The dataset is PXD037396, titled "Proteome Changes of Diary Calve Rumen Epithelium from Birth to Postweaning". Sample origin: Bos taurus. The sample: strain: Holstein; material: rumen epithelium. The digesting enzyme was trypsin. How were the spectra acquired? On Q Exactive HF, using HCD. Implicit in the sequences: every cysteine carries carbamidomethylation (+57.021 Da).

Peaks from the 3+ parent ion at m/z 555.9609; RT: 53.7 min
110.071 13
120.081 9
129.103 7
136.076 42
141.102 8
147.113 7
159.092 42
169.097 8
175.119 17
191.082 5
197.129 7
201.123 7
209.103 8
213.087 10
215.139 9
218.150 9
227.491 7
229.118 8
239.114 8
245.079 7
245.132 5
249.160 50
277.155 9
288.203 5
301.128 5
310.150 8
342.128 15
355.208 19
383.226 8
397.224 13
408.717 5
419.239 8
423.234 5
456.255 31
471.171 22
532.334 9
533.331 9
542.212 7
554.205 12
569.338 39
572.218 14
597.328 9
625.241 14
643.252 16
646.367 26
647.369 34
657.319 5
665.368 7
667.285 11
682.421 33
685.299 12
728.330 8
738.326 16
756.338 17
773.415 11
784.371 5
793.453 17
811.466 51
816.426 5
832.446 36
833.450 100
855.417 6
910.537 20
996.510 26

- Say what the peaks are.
  147.11 y1+; 218.15 y2+; 355.21 y3+; 456.26 y4+; 569.34 y5+; 682.42 y6+; 811.47 y7+; 910.54 y8+; 169.10 b2+; 542.21 b5+; 643.25 b6+; 756.34 b7+; 855.42 b8+; 129.10 y1-H2O+; 201.12 y2-NH3+; 793.45 y7-H2O+; 625.24 b6-H2O+; 738.33 b7-H2O+; 141.10 a2+; 310.15 int(THA); 342.13 int(PDE); 423.23 int(LTHA); 471.17 int(PDEE); 572.22 int(PDEET); 685.30 int(PDEETL); 110.07 imm(H)

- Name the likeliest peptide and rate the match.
  #1 APDEETLVELLTHAK (confidence 99%)

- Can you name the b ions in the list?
  b2, b5, b6, b7 and b8.

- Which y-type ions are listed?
  y1, y2, y3, y4, y5, y6, y7 and y8.

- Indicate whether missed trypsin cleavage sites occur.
  No, none.